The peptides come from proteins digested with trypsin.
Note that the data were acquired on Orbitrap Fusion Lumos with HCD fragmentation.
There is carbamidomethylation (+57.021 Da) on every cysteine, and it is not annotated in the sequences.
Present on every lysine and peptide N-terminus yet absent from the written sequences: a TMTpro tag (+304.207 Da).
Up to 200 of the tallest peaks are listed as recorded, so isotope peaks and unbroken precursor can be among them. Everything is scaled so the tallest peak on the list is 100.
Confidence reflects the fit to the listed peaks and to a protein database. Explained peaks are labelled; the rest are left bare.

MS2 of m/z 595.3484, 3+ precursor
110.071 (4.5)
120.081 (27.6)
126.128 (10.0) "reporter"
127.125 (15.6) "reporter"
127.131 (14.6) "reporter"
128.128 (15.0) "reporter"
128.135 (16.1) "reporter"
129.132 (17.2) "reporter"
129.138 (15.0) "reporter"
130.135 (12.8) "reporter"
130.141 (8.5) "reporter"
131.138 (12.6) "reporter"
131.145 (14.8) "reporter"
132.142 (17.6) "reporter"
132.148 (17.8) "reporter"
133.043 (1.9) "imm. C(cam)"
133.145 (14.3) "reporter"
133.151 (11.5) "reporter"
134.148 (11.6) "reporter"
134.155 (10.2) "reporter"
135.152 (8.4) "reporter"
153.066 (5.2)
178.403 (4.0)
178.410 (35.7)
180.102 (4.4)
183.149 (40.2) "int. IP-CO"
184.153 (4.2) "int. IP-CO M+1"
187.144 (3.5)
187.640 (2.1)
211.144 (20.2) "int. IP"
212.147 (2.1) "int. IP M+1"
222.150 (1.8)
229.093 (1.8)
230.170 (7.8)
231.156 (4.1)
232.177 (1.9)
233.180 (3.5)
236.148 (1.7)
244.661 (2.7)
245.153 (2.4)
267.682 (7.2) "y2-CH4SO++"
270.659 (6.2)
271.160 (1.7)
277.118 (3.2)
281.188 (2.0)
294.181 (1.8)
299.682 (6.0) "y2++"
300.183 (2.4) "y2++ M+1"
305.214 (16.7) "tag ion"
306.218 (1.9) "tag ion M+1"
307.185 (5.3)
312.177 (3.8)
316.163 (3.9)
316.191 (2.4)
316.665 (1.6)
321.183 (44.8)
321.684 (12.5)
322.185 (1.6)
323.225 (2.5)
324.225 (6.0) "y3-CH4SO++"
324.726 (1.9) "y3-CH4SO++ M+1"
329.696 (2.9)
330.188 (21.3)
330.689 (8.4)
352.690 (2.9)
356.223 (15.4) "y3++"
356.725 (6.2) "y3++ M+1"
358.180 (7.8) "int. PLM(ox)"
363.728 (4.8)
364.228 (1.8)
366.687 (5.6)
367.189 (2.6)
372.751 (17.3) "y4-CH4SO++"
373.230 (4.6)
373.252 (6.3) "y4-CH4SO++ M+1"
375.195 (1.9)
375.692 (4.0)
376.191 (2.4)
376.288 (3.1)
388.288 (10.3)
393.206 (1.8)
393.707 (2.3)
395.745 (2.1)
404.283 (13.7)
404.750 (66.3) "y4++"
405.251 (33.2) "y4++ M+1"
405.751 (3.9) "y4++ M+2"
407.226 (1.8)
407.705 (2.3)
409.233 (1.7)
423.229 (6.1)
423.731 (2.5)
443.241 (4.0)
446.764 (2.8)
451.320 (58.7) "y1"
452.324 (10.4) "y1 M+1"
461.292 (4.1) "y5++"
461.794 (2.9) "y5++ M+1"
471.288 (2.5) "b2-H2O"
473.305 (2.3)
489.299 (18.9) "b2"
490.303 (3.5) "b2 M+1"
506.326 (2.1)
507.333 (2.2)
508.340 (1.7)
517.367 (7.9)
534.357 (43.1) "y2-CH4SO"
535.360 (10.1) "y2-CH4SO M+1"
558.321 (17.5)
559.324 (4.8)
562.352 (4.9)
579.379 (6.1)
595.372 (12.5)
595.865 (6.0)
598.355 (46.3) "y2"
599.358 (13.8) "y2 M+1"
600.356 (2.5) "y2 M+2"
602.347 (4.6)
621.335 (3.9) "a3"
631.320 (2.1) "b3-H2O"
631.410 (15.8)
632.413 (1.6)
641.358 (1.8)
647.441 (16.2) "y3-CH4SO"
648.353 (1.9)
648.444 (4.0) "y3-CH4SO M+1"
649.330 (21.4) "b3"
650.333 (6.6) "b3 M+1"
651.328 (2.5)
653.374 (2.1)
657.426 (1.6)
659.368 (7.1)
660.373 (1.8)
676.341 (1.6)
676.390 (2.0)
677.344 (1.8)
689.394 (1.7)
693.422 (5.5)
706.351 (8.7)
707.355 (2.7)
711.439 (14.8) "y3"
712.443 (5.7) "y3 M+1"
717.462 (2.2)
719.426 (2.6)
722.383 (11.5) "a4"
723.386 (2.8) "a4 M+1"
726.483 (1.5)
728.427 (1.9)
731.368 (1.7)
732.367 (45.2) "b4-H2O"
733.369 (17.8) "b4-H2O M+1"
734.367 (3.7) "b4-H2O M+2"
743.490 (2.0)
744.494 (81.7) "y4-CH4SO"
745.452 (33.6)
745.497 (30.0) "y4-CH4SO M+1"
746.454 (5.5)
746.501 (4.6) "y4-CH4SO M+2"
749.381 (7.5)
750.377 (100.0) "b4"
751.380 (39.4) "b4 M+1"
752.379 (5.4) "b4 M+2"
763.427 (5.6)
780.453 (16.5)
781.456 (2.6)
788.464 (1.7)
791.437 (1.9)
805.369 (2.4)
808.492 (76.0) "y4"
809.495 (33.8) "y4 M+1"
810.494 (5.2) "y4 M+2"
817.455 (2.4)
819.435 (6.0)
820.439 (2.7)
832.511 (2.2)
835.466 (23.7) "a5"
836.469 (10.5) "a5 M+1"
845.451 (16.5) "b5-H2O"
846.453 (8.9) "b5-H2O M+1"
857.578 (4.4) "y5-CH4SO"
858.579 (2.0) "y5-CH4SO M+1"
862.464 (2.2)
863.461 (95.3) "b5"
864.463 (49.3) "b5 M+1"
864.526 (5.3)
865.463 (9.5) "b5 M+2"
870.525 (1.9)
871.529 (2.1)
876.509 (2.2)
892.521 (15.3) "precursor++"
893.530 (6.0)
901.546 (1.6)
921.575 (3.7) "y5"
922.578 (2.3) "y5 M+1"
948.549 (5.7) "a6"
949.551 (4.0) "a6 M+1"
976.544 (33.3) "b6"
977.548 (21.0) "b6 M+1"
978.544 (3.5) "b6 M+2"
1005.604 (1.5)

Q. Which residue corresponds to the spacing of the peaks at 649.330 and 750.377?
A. They sit 101.047 apart, and that matches threonine (T) (residue mass 101.048).

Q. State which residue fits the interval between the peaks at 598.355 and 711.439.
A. The spacing comes out at 113.084. That corresponds to leucine or isoleucine (L/I), residue mass 113.084.

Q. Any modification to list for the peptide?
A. Yes, the peptide carries oxidation on M9.

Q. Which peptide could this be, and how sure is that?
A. PSCTIIPLM(ox)K
How sure: 99%
Other contenders: none close

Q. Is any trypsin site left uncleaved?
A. Count: 0.

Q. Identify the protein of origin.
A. Fatty acid synthase (FASN, P49327), residues 777 to 786.